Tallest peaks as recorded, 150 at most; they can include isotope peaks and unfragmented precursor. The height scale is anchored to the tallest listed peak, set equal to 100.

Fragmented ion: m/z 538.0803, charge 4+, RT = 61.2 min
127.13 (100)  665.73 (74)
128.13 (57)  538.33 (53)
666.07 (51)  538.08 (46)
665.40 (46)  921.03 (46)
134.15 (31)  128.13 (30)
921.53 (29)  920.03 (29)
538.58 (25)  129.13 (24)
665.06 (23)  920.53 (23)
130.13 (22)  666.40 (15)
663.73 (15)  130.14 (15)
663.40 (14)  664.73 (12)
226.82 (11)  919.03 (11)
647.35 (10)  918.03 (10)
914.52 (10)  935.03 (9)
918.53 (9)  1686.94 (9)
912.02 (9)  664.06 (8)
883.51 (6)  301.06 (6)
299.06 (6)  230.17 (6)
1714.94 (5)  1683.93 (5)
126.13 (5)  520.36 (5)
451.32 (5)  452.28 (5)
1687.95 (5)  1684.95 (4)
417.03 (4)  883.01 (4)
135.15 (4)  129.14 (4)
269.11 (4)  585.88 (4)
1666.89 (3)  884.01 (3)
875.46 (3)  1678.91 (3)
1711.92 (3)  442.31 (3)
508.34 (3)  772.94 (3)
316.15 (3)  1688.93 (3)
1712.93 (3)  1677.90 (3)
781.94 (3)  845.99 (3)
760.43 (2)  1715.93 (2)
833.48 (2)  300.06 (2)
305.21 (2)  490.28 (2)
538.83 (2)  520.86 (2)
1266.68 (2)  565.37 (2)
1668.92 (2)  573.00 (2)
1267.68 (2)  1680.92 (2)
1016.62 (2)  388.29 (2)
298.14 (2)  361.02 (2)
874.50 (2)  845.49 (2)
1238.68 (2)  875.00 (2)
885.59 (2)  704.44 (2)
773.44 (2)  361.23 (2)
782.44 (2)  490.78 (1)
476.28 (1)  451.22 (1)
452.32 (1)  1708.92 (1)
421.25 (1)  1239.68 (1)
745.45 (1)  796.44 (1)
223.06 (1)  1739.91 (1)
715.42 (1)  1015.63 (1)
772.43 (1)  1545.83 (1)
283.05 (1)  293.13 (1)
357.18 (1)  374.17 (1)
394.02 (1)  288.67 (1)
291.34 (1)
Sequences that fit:
1) (tmtpro)-FLREEMGVK(tmtpro)K(tmtpro) (90%)
Modifications: a TMTpro tag on the N-terminus, a TMTpro tag on K9 and a TMTpro tag on K10
Chemical formula: C79[13C]21H168N18[15N]6O24S
Error: +0.5 ppm
Matched intensity: 43%
Residues whose order the peaks leave open: G7-V8
Annotated peaks: reporter at 127.13, reporter at 128.13, precursor^4 M+1 at 538.33, precursor^4 at 538.08, reporter at 134.15, reporter at 128.13, precursor^4 M+2 at 538.58, reporter at 129.13, reporter at 130.13, reporter at 130.14, reporter at 126.13, y4^2 at 520.36, y1 at 451.32, b1 at 452.28, reporter at 135.15, reporter at 129.14, y5^2 at 585.88, y2^2 at 442.31, b4-17 at 833.48, intact tag at 305.21, b5^2 at 490.28, precursor^4 M+3 at 538.83, y4^2 M+1 at 520.86, b8 at 1266.68, b2 at 565.37, b8 M+1 at 1267.68, a8 at 1238.68, b3-17 at 704.44, b3^2 at 361.23, b5^2 M+1 at 490.78, y1 M+1 at 452.32, a8 M+1 at 1239.68

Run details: Proteins were subjected to digestion with trypsin. MS used: Orbitrap Fusion Lumos.